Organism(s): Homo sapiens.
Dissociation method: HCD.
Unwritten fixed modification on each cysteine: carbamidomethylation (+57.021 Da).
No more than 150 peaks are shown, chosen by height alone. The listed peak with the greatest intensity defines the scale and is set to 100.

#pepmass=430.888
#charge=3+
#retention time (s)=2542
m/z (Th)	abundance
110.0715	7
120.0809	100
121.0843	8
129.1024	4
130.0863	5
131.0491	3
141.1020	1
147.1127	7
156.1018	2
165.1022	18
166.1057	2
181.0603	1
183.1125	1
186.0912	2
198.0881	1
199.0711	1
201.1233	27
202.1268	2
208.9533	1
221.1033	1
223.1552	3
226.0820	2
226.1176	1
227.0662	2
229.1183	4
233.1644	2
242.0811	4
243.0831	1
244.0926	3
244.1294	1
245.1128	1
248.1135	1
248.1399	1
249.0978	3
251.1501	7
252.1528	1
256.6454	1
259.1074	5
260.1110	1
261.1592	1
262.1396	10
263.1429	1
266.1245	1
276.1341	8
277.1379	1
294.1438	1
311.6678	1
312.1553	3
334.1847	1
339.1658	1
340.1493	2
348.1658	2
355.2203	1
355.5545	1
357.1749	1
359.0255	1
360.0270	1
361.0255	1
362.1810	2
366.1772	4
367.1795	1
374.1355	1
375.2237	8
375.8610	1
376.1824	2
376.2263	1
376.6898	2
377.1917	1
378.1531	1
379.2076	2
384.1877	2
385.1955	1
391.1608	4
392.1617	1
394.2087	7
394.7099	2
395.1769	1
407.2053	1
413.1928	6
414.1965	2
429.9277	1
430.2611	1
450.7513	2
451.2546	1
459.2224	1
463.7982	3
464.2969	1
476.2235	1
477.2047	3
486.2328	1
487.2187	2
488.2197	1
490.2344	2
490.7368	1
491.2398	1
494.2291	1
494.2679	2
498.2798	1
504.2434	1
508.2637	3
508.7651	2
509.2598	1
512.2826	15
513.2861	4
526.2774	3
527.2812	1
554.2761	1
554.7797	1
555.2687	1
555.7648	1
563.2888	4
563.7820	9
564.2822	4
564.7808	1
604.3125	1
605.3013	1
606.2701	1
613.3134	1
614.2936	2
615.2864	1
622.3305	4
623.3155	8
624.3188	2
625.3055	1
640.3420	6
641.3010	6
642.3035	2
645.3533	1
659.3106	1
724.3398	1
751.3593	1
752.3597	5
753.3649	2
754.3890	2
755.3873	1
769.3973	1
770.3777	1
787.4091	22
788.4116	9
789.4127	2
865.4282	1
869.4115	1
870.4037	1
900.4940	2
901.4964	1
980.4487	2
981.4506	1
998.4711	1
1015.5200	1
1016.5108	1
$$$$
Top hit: FQDIFQHLDK
Posterior probability: 99%
Modified residues: none | Intensity explained: 74% | Bonds covered: 8 of 9 | Source protein: Multiple inositol polyphosphate phosphatase 1 (MINPP1, Q9UNW1) | Protein positions: 340-349 | Neutral mass: 1289.642 Da | Stretches of unproven order: F1-Q2
Fragment ions:
- 110.07: immonium H
- 120.08: immonium F
- 121.08: immonium F iso1
- 129.10: y1-H2O
- 130.09: y1-NH3
- 147.11: y1
- 201.12: int DI-CO
- 202.13: int DI-CO iso1
- 223.16: int HL-CO
- 229.12: int DI
- 233.16: int IF-CO
- 244.09: int QD
- 244.13: y2-H2O
- 245.11: y2-NH3
- 248.14: a2
- 251.15: int HL
- 252.15: int HL iso1
- 256.65: y4 2+
- 259.11: b2-NH3
- 260.11: b2-NH3 iso1
- 261.16: int IF
- 262.14: y2
- 263.14: y2 iso1
- 266.12: int QH
- 276.13: b2
- 277.14: b2 iso1
- 311.67: y5-H2O 2+
- 357.17: int QDI
- 366.18: int HLD
- 367.18: int HLD iso1
- 374.14: b3-NH3
- 375.22: y3
- 376.23: y3 iso1
- 379.21: int QHL
- 391.16: b3
- 392.16: b3 iso1
- 394.21: y6 2+
- 394.71: y6 2+ iso1
- 413.19: int FQH
- 414.20: int FQH iso1
- 450.75: y7 2+
- 451.25: y7 2+ iso1
- 486.23: b4-H2O
- 487.22: b4-NH3
- 488.22: b4-NH3 iso1
- 494.27: y4-H2O
- 504.24: b4
- 508.26: y8 2+
- 508.77: y8 2+ iso1
- 512.28: y4
- 513.29: y4 iso1
- 526.28: int IFQH
- 527.28: int IFQH iso1
- 563.29: y9-H2O 2+
- 563.78: y9-NH3 2+
- 564.28: y9-NH3 2+ iso1
- 564.78: y9-NH3 2+ iso2
- 622.33: y5-H2O
- 623.32: y5-NH3
- 624.32: y5-NH3 iso1
- 640.34: y5
- 769.40: y6-H2O
- 770.38: y6-NH3
- 787.41: y6
- 788.41: y6 iso1
- 789.41: y6 iso2
- 900.49: y7
- 901.50: y7 iso1
- 1015.52: y8